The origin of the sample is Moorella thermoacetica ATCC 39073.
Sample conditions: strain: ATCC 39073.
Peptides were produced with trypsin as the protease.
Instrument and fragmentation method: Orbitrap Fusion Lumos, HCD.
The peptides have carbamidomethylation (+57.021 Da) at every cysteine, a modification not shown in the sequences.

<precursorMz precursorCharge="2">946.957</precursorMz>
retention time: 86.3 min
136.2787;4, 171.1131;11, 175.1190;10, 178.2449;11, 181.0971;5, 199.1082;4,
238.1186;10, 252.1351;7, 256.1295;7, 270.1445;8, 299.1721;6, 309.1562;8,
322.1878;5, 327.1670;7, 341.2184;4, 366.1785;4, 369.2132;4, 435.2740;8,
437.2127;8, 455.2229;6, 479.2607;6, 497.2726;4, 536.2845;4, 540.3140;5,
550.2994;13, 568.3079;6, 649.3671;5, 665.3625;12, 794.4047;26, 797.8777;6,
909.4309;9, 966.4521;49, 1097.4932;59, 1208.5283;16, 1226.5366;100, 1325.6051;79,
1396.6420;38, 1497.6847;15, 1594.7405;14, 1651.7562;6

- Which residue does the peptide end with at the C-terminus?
  R = arginine.

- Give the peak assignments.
  * 175.1190 = y1
* 322.1878 = y2
* 435.2740 = y3
* 665.3625 = y5
* 794.4047 = y6
* 909.4309 = y7
* 966.4521 = y8
* 1097.4932 = y9
* 1226.5366 = y10
* 1325.6051 = y11
* 1396.6420 = y12
* 1497.6847 = y13
* 1594.7405 = y14
* 797.8777 = y14++
* 1651.7562 = y15
* 171.1131 = b2
* 299.1721 = b4
* 497.2726 = b6
* 568.3079 = b7
* 1208.5283 = y10-H2O
* 479.2607 = b6-H2O
* 550.2994 = b7-H2O
* 649.3671 = b8-H2O
* 540.3140 = a7
* 181.0971 = int PT-H2O
* 199.1082 = int PT
* 238.1186 = int GPT-H2O
* 252.1351 = int PTA-H2O
* 256.1295 = int GPT
* 270.1445 = int PTA
* 327.1670 = int AGPT
* 369.2132 = int PTAV

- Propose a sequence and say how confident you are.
  LGAGPTAVEMGDETELFR, near certain, 99%